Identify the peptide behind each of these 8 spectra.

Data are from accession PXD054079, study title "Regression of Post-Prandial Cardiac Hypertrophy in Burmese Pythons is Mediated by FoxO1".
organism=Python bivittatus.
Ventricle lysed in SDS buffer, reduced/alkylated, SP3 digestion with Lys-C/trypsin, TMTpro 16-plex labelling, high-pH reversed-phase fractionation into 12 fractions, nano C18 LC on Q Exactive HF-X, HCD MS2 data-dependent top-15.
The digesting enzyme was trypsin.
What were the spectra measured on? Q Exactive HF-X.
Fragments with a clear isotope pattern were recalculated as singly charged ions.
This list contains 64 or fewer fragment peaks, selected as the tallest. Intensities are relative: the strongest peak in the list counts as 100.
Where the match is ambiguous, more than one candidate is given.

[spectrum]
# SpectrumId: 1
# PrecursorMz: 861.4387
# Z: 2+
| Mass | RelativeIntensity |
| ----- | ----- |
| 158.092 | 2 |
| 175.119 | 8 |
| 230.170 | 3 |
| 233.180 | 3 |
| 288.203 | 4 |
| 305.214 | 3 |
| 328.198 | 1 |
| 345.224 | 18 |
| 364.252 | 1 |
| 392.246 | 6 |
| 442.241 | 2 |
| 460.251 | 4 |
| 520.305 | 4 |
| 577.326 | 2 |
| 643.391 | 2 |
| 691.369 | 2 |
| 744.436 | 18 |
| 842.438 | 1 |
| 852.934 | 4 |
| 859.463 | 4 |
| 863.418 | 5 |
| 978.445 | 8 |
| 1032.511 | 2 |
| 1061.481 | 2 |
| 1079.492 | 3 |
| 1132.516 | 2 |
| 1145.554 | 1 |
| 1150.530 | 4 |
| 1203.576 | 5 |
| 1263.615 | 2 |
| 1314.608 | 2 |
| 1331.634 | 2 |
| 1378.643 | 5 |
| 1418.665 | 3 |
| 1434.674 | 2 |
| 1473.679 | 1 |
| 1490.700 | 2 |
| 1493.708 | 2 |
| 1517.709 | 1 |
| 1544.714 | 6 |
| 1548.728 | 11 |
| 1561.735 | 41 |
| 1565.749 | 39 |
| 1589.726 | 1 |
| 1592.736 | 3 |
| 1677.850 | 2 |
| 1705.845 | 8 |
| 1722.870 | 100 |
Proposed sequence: [TMTpro]-SQGNGDDTALNGIR
Posterior probability: 0.99
Precursor mass error: -2.1 ppm; Bond coverage: 12 of 13; Protein match: Vitelline membrane outer layer protein 1-like (LOC103051918, A0A9F2R804)
Annotated peaks: 175.119: y1; 288.203: y2; 345.224: y3; 643.391: y6; 744.436: y7; 859.463: y8; 1145.554: y11; 392.246: b1; 520.305: b2; 577.326: b3; 691.369: b4; 863.418: b6; 978.445: b7; 1079.492: b8; 1150.530: b9; 1263.615: b10; 1434.674: b12; 158.092: y1-NH3; 328.198: y3-NH3; 442.241: y4-NH3; 842.438: y8-NH3; 1061.481: b8-H2O; 1132.516: b9-H2O; 364.252: a1; 852.934: parent-NH3^2+; 305.214: cleaved tag

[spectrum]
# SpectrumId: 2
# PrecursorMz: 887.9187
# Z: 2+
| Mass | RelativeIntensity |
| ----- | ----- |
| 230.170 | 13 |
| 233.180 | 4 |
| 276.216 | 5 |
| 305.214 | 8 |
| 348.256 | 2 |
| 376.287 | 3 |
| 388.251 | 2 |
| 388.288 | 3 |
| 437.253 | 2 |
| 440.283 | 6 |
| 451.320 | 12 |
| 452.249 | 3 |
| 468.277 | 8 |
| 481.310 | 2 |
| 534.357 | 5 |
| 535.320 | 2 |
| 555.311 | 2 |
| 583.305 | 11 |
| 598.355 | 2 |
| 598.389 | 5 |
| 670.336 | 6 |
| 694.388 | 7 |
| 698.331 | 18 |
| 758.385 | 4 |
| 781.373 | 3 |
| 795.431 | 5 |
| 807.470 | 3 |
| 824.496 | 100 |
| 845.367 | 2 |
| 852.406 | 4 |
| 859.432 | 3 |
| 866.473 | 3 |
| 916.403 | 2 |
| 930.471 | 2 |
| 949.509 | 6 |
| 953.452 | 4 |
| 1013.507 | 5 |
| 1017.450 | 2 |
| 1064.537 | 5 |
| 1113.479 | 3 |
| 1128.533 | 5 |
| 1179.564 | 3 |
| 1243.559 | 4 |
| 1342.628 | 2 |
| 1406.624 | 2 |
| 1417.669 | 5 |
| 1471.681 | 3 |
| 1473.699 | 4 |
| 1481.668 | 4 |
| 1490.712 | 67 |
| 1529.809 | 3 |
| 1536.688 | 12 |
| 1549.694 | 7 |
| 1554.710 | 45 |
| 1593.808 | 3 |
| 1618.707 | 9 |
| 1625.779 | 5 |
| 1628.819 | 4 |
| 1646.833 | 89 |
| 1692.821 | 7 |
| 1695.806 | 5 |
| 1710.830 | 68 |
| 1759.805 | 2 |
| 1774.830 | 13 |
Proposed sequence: [TMTpro]-YDDM[Oxidation]ATC[Carbamidomethyl]M[Oxidation]K[TMTpro]
Posterior probability: 0.90
Precursor mass error: -0.2 ppm; Bond coverage: 8 of 8; Protein match: 14-3-3 protein theta (YWHAQ, A0A9F2R7T5)
Annotated peaks: 451.320: y1; 598.355: y2; 758.385: y3; 859.432: y4; 930.471: y5; 468.277: b1; 583.305: b2; 698.331: b3; 845.367: b4; 916.403: b5; 1017.450: b6; 534.357: y2-CH4SO; 694.388: y3-CH4SO; 795.431: y4-CH4SO; 866.473: y5-CH4SO; 1013.507: y6-CH4SO; 1128.533: y7-CH4SO; 1243.559: y8-CH4SO; 781.373: b4-CH4SO; 852.406: b5-CH4SO; 953.452: b6-CH4SO; 1113.479: b7-CH4SO; 440.283: a1; 555.311: a2; 670.336: a3; 1774.830: parent; 305.214: cleaved tag

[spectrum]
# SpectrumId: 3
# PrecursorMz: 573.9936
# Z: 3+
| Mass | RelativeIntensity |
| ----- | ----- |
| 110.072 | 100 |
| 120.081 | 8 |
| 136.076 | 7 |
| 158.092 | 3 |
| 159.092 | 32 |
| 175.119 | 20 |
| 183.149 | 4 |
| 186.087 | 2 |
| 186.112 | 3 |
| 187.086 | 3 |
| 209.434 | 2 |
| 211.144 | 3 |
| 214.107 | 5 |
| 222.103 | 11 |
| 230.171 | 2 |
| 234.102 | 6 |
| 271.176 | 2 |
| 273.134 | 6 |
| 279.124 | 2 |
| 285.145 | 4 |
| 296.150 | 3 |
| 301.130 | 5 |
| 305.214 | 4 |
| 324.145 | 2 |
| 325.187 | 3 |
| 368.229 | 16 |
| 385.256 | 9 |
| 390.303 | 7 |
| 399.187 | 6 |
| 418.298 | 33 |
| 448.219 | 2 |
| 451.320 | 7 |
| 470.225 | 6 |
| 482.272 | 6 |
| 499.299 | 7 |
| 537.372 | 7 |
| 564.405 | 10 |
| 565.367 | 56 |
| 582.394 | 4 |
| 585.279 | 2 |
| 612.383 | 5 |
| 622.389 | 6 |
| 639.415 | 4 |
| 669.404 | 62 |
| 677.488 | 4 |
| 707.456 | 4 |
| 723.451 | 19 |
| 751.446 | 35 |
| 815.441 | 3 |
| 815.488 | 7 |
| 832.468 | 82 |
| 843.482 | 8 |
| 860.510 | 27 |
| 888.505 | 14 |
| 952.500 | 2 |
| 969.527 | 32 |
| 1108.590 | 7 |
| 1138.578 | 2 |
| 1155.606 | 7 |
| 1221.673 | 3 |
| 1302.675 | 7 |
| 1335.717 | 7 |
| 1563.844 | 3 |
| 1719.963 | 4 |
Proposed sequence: [TMTpro]-LFWHYGLNPLR
Posterior probability: 0.99
Precursor mass error: +0.5 ppm; Bond coverage: 9 of 10; Protein match: Prenylcysteine oxidase 1 (PCYOX1, A0A9F2R077)
Annotated peaks: 175.119: y1; 385.256: y3; 499.299: y4; 612.383: y5; 669.404: y6; 832.468: y7; 969.527: y8; 1155.606: y9; 1302.675: y10; 418.298: b1; 565.367: b2; 751.446: b3; 888.505: b4; 1108.590: b6; 1221.673: b7; 1335.717: b8; 158.092: y1-NH3; 271.176: y2-NH3; 368.229: y3-NH3; 482.272: y4-NH3; 815.441: y7-NH3; 952.500: y8-NH3; 1138.578: y9-NH3; 390.303: a1; 537.372: a2; 723.451: a3; 860.510: a4; 1719.963: parent; 183.149: int PL-CO; 211.144: int PL; 273.134: int HY-CO; 296.150: int WH-CO; 301.130: int HY; 324.145: int WH; 325.187: int LNP; 448.219: int YGLN; 110.072: imm(H); 120.081: imm(F); 136.076: imm(Y); 159.092: imm(W); 305.214: cleaved tag

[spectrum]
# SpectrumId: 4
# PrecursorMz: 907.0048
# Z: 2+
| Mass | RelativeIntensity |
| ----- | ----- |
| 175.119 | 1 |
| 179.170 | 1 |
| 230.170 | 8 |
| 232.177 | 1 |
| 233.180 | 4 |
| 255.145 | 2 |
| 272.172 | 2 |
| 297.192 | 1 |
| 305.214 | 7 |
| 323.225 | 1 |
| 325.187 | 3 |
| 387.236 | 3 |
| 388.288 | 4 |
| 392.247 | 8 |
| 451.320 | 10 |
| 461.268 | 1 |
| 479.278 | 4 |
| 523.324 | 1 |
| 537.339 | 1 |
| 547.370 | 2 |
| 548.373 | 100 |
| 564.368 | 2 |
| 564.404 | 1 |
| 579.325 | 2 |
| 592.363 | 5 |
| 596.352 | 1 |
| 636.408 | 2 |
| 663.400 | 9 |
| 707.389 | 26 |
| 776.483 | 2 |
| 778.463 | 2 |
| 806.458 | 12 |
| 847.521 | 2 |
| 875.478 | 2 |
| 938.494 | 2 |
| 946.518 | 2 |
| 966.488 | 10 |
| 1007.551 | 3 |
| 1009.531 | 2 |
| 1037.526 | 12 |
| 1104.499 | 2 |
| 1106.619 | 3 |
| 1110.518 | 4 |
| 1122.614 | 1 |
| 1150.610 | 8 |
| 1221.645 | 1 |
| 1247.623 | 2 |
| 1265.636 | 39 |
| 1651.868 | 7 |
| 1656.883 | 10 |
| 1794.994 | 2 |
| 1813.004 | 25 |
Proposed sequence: [TMTpro]-SSLDVC[Carbamidomethyl]AIDPK[TMTpro]
Posterior probability: 0.99
Precursor mass error: +0.1 ppm; Bond coverage: 10 of 10; Protein match: Complement component C7 (C7, A0A9F2WL54)
Annotated peaks: 451.320: y1; 548.373: y2; 663.400: y3; 776.483: y4; 847.521: y5; 1007.551: y6; 1106.619: y7; 1221.645: y8; 392.247: b1; 479.278: b2; 592.363: b3; 707.389: b4; 806.458: b5; 966.488: b6; 1037.526: b7; 1150.610: b8; 1265.636: b9; 461.268: b2-H2O; 1247.623: b9-H2O; 564.368: a3; 778.463: a5; 938.494: a6; 1009.531: a7; 1122.614: a8; 1813.004: parent; 305.214: cleaved tag

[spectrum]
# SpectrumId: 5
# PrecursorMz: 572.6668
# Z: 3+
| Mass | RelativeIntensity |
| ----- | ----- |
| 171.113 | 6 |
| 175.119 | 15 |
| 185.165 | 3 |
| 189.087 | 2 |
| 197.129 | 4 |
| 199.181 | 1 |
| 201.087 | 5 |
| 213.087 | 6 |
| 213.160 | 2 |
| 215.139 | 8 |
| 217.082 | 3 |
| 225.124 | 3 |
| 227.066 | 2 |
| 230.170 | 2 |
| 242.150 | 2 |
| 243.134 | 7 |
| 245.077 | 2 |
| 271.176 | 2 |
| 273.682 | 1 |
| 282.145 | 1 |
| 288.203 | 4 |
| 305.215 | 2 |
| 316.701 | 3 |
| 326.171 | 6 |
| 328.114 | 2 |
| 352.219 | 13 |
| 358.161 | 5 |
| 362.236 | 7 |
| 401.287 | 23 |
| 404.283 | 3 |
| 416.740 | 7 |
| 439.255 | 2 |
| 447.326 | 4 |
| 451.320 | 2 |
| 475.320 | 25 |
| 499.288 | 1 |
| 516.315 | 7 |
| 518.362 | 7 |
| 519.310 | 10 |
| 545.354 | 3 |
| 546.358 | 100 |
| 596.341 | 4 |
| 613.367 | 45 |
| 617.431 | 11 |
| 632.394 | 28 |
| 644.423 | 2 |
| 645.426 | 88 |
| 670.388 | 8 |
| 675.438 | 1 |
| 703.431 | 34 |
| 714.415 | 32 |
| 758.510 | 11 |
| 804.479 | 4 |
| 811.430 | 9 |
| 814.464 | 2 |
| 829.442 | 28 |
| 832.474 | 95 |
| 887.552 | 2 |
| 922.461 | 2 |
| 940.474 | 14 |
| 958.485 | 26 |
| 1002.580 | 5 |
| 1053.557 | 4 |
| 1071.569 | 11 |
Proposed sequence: [TMTpro]-GLAVLEDTPDLIR
Posterior probability: 0.99
Precursor mass error: -0.2 ppm; Bond coverage: 12 of 12; Protein match: Nebulette isoform X1 (NEBL, A0A9F2NVJ8)
Annotated peaks: 175.119: y1; 288.203: y2; 401.287: y3; 516.315: y4; 613.367: y5; 714.415: y6; 829.442: y7; 958.485: y8; 1071.569: y9; 362.236: b1; 475.320: b2; 546.358: b3; 645.426: b4; 758.510: b5; 887.552: b6; 1002.580: b7; 271.176: y2-NH3; 499.288: y4-NH3; 596.341: y5-NH3; 811.430: y7-H2O; 940.474: y8-H2O; 1053.557: y9-H2O; 447.326: a2; 518.362: a3; 617.431: a4; 171.113: int AV; 185.165: int VL-CO; 189.087: int DT-CO; 213.087: int PD; 213.160: int VL; 215.139: int LE-CO; 217.082: int DT; 225.124: int LE-H2O; 227.066: int ED-H2O; 243.134: int LE; 245.077: int ED; 326.171: int PDL; 358.161: int LED; 439.255: int PDLI; 305.215: cleaved tag

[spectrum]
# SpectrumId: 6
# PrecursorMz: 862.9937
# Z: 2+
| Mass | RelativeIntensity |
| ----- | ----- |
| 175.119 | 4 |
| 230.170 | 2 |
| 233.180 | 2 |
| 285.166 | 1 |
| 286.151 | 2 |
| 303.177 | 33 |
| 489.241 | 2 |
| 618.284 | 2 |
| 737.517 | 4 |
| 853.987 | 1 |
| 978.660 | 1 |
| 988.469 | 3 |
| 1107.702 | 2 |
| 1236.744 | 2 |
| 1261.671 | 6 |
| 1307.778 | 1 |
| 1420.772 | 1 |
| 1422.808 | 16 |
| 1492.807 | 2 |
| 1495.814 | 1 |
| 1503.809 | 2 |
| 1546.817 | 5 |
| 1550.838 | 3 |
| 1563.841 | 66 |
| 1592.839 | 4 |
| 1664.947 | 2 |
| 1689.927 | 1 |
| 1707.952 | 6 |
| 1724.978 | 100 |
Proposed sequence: [TMTpro]-K[TMTpro]AELEENQR
Posterior probability: 0.90
Precursor mass error: +0.8 ppm; Bond coverage: 3 of 8; Protein match: DNA helicase (ATRX, A0A9F2KW69)
Annotated peaks: 175.119: y1; 303.177: y2; 988.469: y8; 737.517: b1; 1422.808: b7; 285.166: y2-H2O; 286.151: y2-NH3; 853.987: parent-H2O^2+; 1724.978: parent

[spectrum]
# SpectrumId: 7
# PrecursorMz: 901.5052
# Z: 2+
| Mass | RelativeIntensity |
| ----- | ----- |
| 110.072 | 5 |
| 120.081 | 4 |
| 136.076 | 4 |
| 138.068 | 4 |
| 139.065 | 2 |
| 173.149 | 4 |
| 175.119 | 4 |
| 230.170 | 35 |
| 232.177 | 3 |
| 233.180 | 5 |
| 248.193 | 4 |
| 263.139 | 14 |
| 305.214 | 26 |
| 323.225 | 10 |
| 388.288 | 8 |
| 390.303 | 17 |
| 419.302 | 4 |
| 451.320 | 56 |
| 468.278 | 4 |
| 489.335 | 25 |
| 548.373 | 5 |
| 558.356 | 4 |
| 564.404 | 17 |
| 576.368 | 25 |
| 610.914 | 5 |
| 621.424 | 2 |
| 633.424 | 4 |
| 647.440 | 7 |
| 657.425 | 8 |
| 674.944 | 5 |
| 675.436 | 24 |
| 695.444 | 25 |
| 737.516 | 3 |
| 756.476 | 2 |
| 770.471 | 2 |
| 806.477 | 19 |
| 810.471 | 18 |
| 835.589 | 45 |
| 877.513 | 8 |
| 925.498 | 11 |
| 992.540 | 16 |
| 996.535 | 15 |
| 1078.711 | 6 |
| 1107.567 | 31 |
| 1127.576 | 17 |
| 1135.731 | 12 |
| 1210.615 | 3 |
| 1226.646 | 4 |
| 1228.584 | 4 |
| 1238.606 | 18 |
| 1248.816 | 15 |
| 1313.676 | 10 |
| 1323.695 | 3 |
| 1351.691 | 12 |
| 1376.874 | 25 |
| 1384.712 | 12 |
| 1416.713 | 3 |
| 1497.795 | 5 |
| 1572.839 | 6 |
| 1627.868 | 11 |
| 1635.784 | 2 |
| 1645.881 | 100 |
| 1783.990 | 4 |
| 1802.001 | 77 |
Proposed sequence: [TMTpro]-LASVMADDMLK[TMTpro]
Posterior probability: 0.99
Precursor mass error: -0.9 ppm; Bond coverage: 10 of 10; Protein match: 2-amino-3-ketobutyrate coenzyme A ligase, mitochondrial (GCAT, A0A9F2WK39)
Annotated peaks: 451.320: y1; 564.404: y2; 695.444: y3; 810.471: y4; 925.498: y5; 996.535: y6; 1127.576: y7; 1226.646: y8; 1313.676: y9; 1384.712: y10; 489.335: b2; 576.368: b3; 675.436: b4; 806.477: b5; 877.513: b6; 992.540: b7; 1107.567: b8; 1238.606: b9; 1351.691: b10; 558.356: b3-H2O; 657.425: b4-H2O; 390.303: a1; 548.373: a3; 647.440: a4; 1210.615: a9; 1323.695: a10; 1802.001: parent; 305.214: cleaved tag

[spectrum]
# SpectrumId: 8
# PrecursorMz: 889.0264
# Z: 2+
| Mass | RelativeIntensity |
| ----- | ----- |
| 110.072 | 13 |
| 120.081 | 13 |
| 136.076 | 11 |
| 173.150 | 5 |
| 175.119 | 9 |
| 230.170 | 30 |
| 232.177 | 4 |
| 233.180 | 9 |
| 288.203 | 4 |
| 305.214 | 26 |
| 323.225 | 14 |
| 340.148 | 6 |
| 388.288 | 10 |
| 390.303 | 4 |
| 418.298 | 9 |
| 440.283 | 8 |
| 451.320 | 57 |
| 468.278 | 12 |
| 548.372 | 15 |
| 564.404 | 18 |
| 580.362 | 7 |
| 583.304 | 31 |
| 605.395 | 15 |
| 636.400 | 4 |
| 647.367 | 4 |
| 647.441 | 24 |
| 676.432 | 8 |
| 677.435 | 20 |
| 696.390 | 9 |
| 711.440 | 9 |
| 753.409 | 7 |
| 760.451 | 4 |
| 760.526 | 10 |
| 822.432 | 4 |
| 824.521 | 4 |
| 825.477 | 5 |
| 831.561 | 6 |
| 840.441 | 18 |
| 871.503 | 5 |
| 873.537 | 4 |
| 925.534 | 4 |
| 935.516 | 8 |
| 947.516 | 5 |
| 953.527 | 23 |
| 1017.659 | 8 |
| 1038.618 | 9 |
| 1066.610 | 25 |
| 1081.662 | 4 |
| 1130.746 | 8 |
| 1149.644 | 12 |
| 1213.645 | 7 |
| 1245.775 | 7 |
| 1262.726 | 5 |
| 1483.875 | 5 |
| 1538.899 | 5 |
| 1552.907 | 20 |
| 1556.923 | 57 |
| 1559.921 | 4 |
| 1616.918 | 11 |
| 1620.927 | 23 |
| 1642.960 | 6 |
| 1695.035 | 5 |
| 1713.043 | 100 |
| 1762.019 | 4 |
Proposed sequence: [TMTpro]-YDLGSLIM[Oxidation]LK[TMTpro]
Posterior probability: 0.99
Precursor mass error: +1.7 ppm; Bond coverage: 9 of 9; Protein match: Nicotinate-nucleotide pyrophosphorylase [carboxylating] (QPRT, A0A9F2R0D3)
Annotated peaks: 451.320: y1; 564.404: y2; 711.440: y3; 824.521: y4; 1081.662: y7; 468.278: b1; 583.304: b2; 696.390: b3; 753.409: b4; 840.441: b5; 953.527: b6; 1066.610: b7; 1213.645: b8; 647.441: y3-CH4SO; 760.526: y4-CH4SO; 1017.659: y7-CH4SO; 1130.746: y8-CH4SO; 1245.775: y9-CH4SO; 822.432: b5-H2O; 935.516: b6-H2O; 1149.644: b8-CH4SO; 1262.726: b9-CH4SO; 440.283: a1; 925.534: a6; 1038.618: a7; 136.076: imm(Y); 305.214: cleaved tag